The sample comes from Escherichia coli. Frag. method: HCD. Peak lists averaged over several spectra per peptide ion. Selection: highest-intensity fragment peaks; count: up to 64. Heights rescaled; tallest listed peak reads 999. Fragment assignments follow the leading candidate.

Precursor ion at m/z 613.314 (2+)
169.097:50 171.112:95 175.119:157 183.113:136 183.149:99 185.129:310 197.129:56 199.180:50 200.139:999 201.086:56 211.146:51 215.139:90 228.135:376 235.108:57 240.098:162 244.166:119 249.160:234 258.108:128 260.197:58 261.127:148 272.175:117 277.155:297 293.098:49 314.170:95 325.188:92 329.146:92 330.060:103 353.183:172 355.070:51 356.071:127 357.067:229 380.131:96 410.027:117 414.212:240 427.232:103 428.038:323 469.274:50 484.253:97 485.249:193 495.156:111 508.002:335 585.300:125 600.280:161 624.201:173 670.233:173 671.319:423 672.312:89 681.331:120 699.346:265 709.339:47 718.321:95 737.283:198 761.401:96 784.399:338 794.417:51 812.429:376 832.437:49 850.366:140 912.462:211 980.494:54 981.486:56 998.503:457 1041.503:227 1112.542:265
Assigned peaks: 175.119 = y1, 485.249 = y3, 600.280 = y4, 671.319 = y5, 784.399 = y6, 912.462 = y7, 1041.503 = y8, 1112.542 = y9, 185.129 = b2, 314.170 = b3, 329.146 = internal-AEQ, 672.312 = y5 iso1
Likeliest peptide: IAEQLADYFR
Match confidence: very strong, 99%
Mods: none | Intensity explained: 24% | Backbone bonds with an ion: 8 of 9 | From protein: RNase adapter protein RapZ (rapZ, P0A894) | Position in protein: 257-266 | Residues whose order the peaks leave open: Y8-F9